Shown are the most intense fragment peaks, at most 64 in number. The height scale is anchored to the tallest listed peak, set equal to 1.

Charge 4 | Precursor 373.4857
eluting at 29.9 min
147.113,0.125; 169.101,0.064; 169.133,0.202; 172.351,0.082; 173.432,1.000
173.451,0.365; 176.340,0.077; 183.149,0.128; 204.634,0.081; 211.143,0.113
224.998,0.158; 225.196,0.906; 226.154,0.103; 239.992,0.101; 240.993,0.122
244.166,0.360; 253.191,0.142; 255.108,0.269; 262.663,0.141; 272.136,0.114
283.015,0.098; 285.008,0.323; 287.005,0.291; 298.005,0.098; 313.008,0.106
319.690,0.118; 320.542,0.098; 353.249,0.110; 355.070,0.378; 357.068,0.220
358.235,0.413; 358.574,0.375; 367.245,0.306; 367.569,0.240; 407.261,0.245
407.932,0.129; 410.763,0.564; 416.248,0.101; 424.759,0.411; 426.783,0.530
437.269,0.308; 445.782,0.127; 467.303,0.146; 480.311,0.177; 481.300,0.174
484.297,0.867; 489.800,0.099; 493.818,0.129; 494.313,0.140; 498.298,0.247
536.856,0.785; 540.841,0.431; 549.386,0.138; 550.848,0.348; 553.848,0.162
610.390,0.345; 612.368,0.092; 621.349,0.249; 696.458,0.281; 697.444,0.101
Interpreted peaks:
147.113 y1
244.166 y2
253.191 b2
262.663 b4^2+
445.782 b7^2+
494.313 b8^2+
550.848 b9^2+
367.569 b9^3+
226.154 y2-18
553.848 y9-17^2+
437.269 b7-17^2+
225.196 a2
Plausible peptides:
- (+26.02)-LIDRPIRPLFPK - fair
Measured neutral mass: 1489.914 Da

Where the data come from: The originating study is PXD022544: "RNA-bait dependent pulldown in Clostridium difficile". Source species: Clostridioides difficile 630. Sample details: strain: 630; material: cell lysate; extract: RNA-bait pull-down eluate (streptavidin beads). Protease: trypsin. Acquisition: HCD on Orbitrap Fusion.